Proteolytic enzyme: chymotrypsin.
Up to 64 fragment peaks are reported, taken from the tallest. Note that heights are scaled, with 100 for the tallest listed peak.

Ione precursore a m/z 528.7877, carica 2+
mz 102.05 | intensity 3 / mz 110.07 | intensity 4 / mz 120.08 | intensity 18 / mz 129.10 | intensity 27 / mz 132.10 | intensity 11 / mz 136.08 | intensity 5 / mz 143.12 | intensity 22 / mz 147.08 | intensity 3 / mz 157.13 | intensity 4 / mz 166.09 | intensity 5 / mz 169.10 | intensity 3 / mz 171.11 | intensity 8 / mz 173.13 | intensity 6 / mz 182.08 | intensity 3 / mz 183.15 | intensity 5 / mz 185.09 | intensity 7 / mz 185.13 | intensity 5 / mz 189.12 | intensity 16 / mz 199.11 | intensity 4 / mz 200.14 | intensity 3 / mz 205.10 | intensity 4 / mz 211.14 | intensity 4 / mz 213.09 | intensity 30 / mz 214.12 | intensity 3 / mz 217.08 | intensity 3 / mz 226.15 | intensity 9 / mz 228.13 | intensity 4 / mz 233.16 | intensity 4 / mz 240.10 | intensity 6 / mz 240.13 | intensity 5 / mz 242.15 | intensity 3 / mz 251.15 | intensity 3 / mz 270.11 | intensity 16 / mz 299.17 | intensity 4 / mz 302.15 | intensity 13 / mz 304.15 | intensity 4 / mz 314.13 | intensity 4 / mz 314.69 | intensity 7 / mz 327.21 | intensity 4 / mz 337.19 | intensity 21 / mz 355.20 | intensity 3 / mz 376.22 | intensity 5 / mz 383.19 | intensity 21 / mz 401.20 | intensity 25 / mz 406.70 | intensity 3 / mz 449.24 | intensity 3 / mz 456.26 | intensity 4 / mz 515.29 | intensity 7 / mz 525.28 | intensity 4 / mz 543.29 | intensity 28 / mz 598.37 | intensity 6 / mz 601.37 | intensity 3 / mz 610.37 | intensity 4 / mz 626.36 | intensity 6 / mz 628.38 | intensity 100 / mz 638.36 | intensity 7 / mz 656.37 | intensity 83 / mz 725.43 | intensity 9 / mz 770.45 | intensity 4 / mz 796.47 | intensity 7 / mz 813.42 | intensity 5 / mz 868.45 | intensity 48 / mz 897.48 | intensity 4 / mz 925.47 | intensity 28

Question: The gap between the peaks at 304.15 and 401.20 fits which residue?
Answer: Between the peaks lies a gap of 97.05, matching proline (P), for which the residue mass is 97.05.

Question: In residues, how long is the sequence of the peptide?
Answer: It contains 10 residues.

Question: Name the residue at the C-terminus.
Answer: Leucine or isoleucine, symbol L/I.

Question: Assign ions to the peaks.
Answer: 132.10: y1 +I; 189.12: y2 +G; 304.15: y3 +D; 401.20: y4 +P; 171.11: b2 +GI; 327.21: b3 +R; 456.26: b4 +E; 543.29: b5 +S; 656.37: b6 +L; 868.45: b8 +PD; 925.47: b9 +G; 383.19: y4-H2O; 525.28: b5-H2O; 638.36: b6-H2O; 143.12: a2; 515.29: a5; 628.38: a6; 897.48: a9; 183.15: LP-CO internal; 185.09: PD-CO internal; 211.14: LP internal; 213.09: PD internal; 217.08: ES internal; 270.11: PDG internal; 102.05: immonium E

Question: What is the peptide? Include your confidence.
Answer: GIRESLPDGI
Conf.: 99%

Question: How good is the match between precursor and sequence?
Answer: Error in ppm: -0.3 (calculated m/z 528.7878).